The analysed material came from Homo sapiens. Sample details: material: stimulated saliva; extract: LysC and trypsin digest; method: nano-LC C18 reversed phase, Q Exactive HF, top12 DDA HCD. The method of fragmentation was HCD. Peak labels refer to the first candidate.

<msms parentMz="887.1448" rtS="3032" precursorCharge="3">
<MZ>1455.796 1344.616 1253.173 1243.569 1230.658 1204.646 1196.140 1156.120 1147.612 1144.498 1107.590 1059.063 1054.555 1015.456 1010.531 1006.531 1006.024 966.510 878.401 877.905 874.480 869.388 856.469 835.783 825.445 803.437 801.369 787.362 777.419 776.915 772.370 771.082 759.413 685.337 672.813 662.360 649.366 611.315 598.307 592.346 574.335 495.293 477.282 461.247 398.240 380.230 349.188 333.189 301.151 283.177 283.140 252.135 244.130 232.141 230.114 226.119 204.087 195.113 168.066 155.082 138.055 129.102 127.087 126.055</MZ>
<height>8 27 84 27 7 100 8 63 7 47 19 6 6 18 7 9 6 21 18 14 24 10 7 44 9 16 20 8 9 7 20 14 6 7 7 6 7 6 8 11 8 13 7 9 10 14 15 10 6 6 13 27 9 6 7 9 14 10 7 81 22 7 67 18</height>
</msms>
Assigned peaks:
y4 398.240
y5 495.293
y6 592.346
y7 649.366
y8 777.419
y9 874.480
y13 1230.658
y16^2 776.915
y17^2 825.445
y20^2 966.510
y22^2 1059.063
y24^2 1156.120
y25^3 803.437
y26^2 1253.173
y26^3 835.783
b2 155.082
b3 252.135
b4 349.188
b11 1010.531
b12 1107.590
b13 1204.646
b21^2 1006.024
y1-18 129.102
y3-18 283.177
y4-18 380.230
y24-17^2 1147.612
y25-17^2 1196.140
a2 127.087
internal-PP 195.113
internal-PQ 226.119
internal-PQG 283.140
internal-PPPGK 477.282
internal-PPPPGK 574.335
b21^2+i 1006.531
First choice: GPPPPPGKPQGPPPQGGNKPQGPPPPGK
Confidence: near certain
Mods: none | Molecular formula: C121H187N35O33 | Theoretical neutral mass: 2658.4031 Da | Precursor error: +3.6 ppm | Neutral mass: 2658.413 Da